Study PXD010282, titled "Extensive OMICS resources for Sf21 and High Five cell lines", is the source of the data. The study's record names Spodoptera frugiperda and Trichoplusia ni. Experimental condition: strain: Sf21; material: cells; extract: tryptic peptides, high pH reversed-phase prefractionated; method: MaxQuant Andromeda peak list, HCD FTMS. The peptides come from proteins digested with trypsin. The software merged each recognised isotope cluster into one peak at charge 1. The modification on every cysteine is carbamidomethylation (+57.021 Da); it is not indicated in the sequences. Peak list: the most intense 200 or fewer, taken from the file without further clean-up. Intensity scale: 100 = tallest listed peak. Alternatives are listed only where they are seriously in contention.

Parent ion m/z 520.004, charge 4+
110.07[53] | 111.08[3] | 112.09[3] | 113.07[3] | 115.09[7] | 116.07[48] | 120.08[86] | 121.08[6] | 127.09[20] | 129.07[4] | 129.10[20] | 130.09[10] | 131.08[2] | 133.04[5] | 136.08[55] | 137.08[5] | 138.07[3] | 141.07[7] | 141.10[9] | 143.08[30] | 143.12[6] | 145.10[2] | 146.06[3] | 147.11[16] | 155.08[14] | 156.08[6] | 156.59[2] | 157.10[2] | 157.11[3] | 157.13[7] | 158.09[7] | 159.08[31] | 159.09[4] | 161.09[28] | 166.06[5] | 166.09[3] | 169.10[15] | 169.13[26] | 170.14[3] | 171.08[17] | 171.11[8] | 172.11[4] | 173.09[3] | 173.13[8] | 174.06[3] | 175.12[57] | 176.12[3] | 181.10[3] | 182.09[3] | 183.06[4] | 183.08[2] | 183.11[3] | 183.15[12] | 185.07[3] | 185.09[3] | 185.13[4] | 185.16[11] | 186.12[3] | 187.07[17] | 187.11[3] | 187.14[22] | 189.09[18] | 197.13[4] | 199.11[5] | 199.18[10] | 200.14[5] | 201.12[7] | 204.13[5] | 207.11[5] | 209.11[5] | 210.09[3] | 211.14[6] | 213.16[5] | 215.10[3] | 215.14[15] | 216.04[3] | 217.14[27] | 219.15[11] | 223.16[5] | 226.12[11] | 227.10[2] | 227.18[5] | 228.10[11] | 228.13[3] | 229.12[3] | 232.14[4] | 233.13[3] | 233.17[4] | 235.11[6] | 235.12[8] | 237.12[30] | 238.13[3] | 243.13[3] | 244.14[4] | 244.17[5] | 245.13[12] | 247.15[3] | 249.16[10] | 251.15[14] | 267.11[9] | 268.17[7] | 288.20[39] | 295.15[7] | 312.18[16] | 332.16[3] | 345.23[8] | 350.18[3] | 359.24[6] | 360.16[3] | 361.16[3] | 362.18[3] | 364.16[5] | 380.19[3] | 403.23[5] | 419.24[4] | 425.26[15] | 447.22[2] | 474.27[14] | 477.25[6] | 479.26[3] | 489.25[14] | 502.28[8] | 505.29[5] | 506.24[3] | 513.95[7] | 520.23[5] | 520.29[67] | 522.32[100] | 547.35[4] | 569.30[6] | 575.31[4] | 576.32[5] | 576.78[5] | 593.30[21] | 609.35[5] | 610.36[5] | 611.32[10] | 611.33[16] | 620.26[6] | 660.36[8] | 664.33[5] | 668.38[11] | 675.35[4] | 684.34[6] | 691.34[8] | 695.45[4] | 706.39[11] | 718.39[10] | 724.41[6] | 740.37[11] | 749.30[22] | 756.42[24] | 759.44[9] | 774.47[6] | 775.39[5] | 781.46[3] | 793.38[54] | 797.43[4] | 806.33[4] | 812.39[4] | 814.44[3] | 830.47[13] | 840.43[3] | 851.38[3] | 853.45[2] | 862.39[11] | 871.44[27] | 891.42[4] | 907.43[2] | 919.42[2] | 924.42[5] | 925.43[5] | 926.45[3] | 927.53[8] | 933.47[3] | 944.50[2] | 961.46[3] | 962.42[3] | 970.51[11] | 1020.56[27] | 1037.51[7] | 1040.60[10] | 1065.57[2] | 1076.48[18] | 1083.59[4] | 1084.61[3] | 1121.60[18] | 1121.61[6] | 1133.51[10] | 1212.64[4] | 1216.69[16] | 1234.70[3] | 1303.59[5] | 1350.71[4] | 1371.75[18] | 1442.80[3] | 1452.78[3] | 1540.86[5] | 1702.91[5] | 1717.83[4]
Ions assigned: 175.12 is y1 +R; 312.18 is y2 +H; 156.59 is y2^2; 425.26 is y3 +L; 522.32 is y4 +P; 609.35 is y5 +S; 756.42 is y6 +F; 871.44 is y7 +D; 970.51 is y8 +V; 1083.59 is y9 +L; 1212.64 is y10 +E; 675.35 is y11^2 +H; 189.09 is b2 +ST; 157.11 is y1-H2O; 158.09 is y1-NH3; 295.15 is y2-NH3; 505.29 is y4-NH3; 477.25 is y8-NH3^2; 171.08 is b2-H2O; 228.10 is b3-H2O; 1303.59 is b12-H2O; 161.09 is a2; 332.16 is internal-FSP; 362.18 is internal-HEL-H2O; 364.16 is internal-PHE; 380.19 is internal-HEL; 479.26 is internal-HELV; 576.32 is internal-PHELV; 620.26 is internal-PQCPH; 691.34 is internal-PHELVD; 749.30 is internal-PQCPHE; 110.07 is immonium H; 112.09 is immonium R-NH3; 120.08 is immonium F; 133.04 is immonium C(cam); 111.08 is immonium H iso1; 121.08 is immonium F iso1; 176.12 is y1 iso1
Proposed sequence: STGPQCPHELVDFSPLHR - 0.90
Modified residues: only the fixed ones
Calculated mass: 2075.9847 Da
Intensity explained: 29%
Observed mass: 2075.987 Da
Stretches of unproven order: S1-T2, G3-P7